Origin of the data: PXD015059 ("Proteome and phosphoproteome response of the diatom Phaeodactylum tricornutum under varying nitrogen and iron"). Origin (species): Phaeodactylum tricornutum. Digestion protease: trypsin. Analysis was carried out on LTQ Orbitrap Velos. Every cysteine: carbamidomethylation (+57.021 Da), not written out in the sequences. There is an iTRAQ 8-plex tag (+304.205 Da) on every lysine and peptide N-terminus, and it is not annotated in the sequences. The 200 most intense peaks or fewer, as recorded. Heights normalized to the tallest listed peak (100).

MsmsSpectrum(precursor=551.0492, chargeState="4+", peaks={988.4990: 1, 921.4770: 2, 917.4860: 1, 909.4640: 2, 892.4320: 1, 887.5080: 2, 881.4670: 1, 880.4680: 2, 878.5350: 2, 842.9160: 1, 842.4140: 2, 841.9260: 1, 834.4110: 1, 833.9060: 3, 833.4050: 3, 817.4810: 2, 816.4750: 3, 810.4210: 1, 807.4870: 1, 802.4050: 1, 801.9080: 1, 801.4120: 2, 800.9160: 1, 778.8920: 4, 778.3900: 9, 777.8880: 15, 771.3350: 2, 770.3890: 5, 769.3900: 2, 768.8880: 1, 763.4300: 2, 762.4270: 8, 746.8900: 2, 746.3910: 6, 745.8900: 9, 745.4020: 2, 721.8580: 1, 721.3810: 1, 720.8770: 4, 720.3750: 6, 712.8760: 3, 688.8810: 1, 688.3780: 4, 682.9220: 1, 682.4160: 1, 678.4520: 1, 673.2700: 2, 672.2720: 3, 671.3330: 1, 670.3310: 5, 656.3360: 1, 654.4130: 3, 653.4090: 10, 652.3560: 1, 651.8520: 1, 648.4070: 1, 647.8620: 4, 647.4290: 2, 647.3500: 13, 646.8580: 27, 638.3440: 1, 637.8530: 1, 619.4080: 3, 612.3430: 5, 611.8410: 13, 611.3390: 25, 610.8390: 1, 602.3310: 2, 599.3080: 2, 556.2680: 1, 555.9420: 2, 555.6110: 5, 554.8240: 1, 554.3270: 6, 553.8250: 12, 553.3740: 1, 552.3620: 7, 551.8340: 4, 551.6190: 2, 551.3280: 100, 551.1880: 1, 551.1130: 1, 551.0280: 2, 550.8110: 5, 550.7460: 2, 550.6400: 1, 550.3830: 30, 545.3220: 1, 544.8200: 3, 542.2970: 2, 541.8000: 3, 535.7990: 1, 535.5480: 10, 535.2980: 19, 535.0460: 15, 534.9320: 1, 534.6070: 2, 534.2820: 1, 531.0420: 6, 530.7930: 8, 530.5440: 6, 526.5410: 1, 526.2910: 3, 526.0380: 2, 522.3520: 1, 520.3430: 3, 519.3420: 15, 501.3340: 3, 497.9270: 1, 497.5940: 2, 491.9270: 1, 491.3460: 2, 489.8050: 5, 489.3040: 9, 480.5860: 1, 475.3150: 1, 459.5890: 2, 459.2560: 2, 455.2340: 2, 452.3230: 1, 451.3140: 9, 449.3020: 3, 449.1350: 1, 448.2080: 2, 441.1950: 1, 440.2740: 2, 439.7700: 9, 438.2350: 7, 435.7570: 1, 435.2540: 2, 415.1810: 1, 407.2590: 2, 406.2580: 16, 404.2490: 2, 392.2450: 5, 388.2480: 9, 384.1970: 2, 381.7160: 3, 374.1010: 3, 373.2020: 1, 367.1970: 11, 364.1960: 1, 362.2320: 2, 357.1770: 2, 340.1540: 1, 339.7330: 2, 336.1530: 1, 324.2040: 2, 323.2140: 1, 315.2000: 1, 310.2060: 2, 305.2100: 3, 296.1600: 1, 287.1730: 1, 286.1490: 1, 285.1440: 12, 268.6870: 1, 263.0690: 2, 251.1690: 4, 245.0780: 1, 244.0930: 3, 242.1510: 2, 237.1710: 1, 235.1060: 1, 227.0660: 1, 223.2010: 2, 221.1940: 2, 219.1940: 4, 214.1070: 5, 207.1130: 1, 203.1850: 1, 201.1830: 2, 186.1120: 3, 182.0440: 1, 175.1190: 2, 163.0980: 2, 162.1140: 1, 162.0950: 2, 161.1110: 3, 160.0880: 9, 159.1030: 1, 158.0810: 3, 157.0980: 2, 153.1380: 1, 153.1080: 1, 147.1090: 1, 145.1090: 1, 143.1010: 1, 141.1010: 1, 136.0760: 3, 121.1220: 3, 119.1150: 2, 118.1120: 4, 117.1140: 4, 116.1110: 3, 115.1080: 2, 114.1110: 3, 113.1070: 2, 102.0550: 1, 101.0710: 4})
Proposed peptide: TLQDM(+15.99)ADEVAEAKR
Est. probability: 0.99
Mods: oxidation on M5; Calculated monoisotopic mass: 2200.1619 Da; Precursor error: +2.6 ppm; Backbone bonds with an ion: 12 of 13; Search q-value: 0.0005; Protein's organism: Phaeodactylum tricornutum; Observed mass: 2200.168 Da
Ions assigned: y9^2 (646.8580), y8^2 (611.3390), prec-CH4SO^4 iso1 (535.2980), b1 (406.2580), b2 (519.3420), prec-CH4SO^4 (535.0460), y11^2 (777.8880), y8^2 iso1 (611.8410), y7^2 (553.8250), prec-CH4SO^4 iso2 (535.5480), y5^2 (439.7700), y11^2 iso1 (778.3900), y11-CH4SO^2 (745.8900), y6^2 (489.3040), b4 (762.4270), y11-CH4SO^2 iso1 (746.3910), y10^2 (720.3750), y7^2 iso1 (554.3270), y8^2 iso2 (612.3430), y6^2 iso1 (489.8050), y10^2 iso1 (720.8770), Q immonium (101.0710), y10-CH4SO^2 (688.3780), reporter (117.1140), y11^2 iso2 (778.8920), reporter (118.1120), y12-NH3^2 iso1 (833.9060), b2 iso1 (520.3430), reporter (121.1220), y12-NH3^2 (833.4050), a3 (619.4080), b2-H2O (501.3340), whole tag (305.2100), reporter (114.1110), y7-H2O^2 (544.8200), reporter (116.1110), reporter (119.1150), b4 iso1 (763.4300), y11-CH4SO^2 iso2 (746.8900), reporter (113.1070), y5^2 iso1 (440.2740), reporter (115.1080), b1 iso1 (407.2590), y4^2 (404.2490), y1 (175.1190), b4-NH3 (745.4020), y3^2 (339.7330), y11-H2O^2 iso1 (769.3900), a2 (491.3460), y5 (878.5350), y13^3 (599.3080), int LQD (357.1770), y8-H2O^2 (602.3310), b5 (909.4640), y10-CH4SO^2 iso1 (688.8810), prec-CH4SO^4 iso3 (535.7990), y7^2 iso2 (554.8240), y7-H2O^2 iso1 (545.3220), y11-H2O^2 (768.8880), E immonium (102.0550), y9-H2O^2 (637.8530), a5 (881.4670), y10^2 iso2 (721.3810), y3 (678.4520), y10^3 (480.5860), y9-NH3^2 (638.3440), b5-NH3 (892.4320), int DM(+15.99)AD (449.1350), int ADEV (415.1810), y12-NH3^2 iso2 (834.4110)